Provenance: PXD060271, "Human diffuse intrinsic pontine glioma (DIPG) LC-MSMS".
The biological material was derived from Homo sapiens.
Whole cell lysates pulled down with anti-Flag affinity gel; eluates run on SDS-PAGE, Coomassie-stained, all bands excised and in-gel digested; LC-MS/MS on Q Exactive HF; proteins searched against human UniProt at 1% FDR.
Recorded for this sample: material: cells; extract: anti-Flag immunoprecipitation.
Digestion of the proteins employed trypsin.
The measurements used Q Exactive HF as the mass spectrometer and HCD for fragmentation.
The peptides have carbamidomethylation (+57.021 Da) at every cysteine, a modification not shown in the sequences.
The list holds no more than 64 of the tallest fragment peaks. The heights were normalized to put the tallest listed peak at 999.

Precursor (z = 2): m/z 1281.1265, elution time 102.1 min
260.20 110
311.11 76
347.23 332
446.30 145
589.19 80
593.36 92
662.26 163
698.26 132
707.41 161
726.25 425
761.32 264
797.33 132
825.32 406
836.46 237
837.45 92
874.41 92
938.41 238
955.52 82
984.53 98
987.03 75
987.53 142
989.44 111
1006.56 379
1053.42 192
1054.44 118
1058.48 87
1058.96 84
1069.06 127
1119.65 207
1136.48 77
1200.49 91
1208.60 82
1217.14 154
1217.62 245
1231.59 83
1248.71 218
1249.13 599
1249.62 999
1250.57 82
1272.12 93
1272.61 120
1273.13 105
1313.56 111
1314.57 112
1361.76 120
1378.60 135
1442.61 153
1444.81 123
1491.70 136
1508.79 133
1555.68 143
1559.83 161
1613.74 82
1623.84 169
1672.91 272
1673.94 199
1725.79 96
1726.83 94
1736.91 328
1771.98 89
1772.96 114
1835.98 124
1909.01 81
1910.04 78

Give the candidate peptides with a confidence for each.
* M[Oxidation]YDYHVLDM[Oxidation]IELGIENFVSLK (confident, 99%)

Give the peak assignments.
{"y2": 260.20, "b2": 311.11, "y3": 347.23, "y4": 446.30, "b4": 589.19, "y5": 593.36, "b5-CH4SO": 662.26, "a5": 698.26, "y6": 707.41, "b5": 726.25, "a6": 797.33, "b6": 825.32, "y7": 836.46, "b7-CH4SO": 874.41, "b7": 938.41, "y17 2+": 987.03, "y17 2+ isotope": 987.53, "b8-CH4SO": 989.44, "y9": 1006.56, "b8": 1053.42, "b17 2+": 1058.48, "y10": 1119.65, "b9-CH4SO": 1136.48, "b9": 1200.49, "y11": 1248.71, "prec-CH4SO 2+": 1249.13, "prec-CH4SO 2+ isotope": 1249.62, "prec-H2O 2+": 1272.12, "prec-NH3 2+": 1272.61, "b10": 1313.56, "b10 isotope": 1314.57, "y12": 1361.76, "b11-CH4SO": 1378.60, "b11": 1442.61, "y13-CH4SO": 1444.81, "b12-CH4SO": 1491.70, "y13": 1508.79, "b12": 1555.68, "y14-CH4SO": 1559.83, "y14": 1623.84, "y15-CH4SO": 1672.91, "b14": 1725.79, "y15": 1736.91, "y16-CH4SO": 1771.98, "y16": 1835.98}

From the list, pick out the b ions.
b2, b4, b5, b6, b7, b8, b9, b10, b11, b12, b14 and b17.